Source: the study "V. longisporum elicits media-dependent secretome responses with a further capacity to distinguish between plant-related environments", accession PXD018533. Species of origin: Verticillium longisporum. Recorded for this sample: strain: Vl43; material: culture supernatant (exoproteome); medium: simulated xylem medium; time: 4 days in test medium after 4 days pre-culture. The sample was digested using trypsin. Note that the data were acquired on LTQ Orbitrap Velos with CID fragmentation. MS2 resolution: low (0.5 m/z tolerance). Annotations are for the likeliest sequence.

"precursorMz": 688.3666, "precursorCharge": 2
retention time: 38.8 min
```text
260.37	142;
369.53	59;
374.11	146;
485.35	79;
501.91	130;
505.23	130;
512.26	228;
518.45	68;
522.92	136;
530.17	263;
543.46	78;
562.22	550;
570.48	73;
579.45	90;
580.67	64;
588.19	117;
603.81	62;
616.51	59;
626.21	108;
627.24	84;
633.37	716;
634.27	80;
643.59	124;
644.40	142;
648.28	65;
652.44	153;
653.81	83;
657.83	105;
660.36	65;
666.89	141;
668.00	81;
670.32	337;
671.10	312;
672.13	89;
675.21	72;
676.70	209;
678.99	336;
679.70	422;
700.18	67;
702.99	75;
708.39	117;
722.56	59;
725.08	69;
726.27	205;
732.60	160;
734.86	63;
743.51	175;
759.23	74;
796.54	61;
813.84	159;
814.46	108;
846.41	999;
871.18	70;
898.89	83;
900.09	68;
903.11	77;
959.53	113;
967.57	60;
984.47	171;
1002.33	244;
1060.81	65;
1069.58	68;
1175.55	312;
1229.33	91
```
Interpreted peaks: {"y2": 260.37, "y3": 374.11, "y4": 505.23, "y5": 562.22, "y6": 633.37, "y7": 732.60, "y8": 846.41, "y9": 959.53, "y11": 1175.55, "y11²⁺": 588.19, "b5": 530.17, "b6": 644.40, "b7": 743.51, "b8": 814.46, "b10": 1002.33, "b12": 1229.33, "y11-H2O²⁺": 579.45, "b5-H2O": 512.26, "b6-H2O": 626.21, "b7-NH3": 726.27, "b8-H2O": 796.54, "b10-H2O": 984.47, "precursor-H2O²⁺": 679.70, "y6 M+1": 634.27}
Best match: VTDTINVAGMNLK, 99%
PTMs: none | Theoretical neutral mass: 1374.7177 Da | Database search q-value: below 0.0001